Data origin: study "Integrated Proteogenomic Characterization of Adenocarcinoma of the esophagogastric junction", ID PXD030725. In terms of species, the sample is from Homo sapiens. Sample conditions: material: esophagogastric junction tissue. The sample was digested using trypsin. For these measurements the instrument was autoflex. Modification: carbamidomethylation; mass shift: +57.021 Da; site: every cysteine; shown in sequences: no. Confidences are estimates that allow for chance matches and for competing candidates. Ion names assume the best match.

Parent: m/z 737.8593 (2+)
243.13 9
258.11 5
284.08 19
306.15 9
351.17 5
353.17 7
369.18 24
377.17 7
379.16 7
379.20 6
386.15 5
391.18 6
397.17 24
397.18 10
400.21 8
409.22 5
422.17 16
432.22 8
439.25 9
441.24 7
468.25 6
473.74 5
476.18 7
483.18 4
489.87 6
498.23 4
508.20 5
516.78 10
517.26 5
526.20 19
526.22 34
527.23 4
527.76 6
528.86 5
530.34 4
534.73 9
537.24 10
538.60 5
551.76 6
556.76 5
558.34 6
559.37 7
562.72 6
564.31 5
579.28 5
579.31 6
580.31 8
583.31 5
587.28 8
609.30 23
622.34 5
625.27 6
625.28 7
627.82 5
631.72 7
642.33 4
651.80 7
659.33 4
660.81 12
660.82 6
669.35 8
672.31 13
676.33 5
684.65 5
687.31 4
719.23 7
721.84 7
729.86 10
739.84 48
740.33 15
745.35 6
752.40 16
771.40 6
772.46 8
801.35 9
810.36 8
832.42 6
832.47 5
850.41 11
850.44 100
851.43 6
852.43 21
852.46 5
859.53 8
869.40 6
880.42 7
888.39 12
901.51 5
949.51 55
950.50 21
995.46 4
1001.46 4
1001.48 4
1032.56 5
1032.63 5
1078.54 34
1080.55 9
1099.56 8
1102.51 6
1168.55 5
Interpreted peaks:
b3	284.08
y6++	369.18
b4-H2O	379.16
b4	397.17
y3	409.22
b5-H2O	508.20
b5	526.22
y5	609.30
b6	625.28
y7-H2O	832.42
y7	850.44
y8	949.51
b9	995.46
y9	1078.54
Best match: EN(-nh3)GLEVLQEAFSR [favoured, 70%]